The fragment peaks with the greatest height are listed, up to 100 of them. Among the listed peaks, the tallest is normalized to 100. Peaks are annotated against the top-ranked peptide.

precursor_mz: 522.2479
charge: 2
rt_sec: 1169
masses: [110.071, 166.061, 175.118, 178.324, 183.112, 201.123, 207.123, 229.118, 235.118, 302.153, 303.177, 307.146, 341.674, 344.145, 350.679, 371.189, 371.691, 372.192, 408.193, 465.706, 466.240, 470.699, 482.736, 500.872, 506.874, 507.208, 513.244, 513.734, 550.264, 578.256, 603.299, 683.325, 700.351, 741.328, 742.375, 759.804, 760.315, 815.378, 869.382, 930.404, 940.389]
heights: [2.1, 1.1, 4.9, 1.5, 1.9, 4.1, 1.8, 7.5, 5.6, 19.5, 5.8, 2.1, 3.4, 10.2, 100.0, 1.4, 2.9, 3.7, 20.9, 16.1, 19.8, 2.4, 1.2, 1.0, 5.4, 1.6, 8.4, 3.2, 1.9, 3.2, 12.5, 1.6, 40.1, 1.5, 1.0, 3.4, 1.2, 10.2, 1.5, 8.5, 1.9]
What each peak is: 175.118 = y(1)+, 303.177 = y(2)+, 466.240 = y(3)+, 603.299 = y(4)+, 302.153 = y(4)++, 700.351 = y(5)+, 350.679 = y(5)++, 815.378 = y(6)+, 408.193 = y(6)++, 930.404 = y(7)+, 465.706 = y(7)++, 229.118 = b(2)+, 344.145 = b(3)+, 578.256 = b(5)+, 869.382 = b(7)+, 683.325 = y(5)-NH3+, 201.123 = a(2)+, 550.264 = a(5)+, 513.244 = p-H2O++, 513.734 = p-NH3++, 207.123 = internal-PH-CO, 235.118 = internal-PH, 110.071 = H immonium
Sequences that fit: {"LDDPHYQR": "confident"}
Modifications: none | Monoisotopic mass: 1042.4832 Da | Mass error: -1.9 ppm | Share of listed intensity explained: 89% | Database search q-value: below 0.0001 | Observed mass: 1042.481 Da | Termini: one end was not made by the enzyme | Stretches of unproven order: none

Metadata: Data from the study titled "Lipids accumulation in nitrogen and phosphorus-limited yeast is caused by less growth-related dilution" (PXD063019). Organisms in this study: Yarrowia lipolytica and Rhodotorula toruloides. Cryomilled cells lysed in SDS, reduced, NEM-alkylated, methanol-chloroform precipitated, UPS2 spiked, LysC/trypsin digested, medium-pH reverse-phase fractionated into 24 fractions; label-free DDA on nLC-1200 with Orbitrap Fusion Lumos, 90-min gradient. Conditions of this sample: strain: IFO0880; material: cells; method: label-free data-dependent acquisition, Orbitrap Fusion Lumos. Digestion: trypsin. The fragments were produced by HCD.